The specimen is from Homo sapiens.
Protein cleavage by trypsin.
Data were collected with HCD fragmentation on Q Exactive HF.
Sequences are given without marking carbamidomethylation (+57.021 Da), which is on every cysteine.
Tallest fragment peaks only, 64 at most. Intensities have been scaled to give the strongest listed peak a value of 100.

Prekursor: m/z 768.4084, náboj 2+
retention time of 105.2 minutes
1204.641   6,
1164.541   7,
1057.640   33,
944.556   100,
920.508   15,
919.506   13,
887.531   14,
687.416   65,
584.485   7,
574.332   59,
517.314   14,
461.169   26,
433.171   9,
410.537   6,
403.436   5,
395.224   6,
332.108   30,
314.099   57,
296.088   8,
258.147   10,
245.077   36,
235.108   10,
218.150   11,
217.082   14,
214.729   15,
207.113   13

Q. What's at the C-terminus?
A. R, arginine.

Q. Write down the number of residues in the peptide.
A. The peptide has 14 residues.

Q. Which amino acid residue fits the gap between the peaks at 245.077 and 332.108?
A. Measured gap 87.031 versus residue mass 87.032: a match to serine (S).

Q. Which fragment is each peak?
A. 517.314 y5, 574.332 y6 +G, 687.416 y7 +L, 887.531 y8 +K[Lactyl], 944.556 y9 +G, 1057.640 y10 +L, 245.077 b2 +DE, 332.108 b3 +S, 314.099 b3-H2O, 461.169 b4-H2O, 217.082 a2, 207.113 internal SF-CO, 235.108 internal SF, 258.147 internal GK[Lactyl]

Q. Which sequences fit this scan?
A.
1. DESFLGK[Lactyl]LGGTLAR	0.90

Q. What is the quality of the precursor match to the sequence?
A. m/z calculated: 768.4068. Resulting error: +2.0 ppm.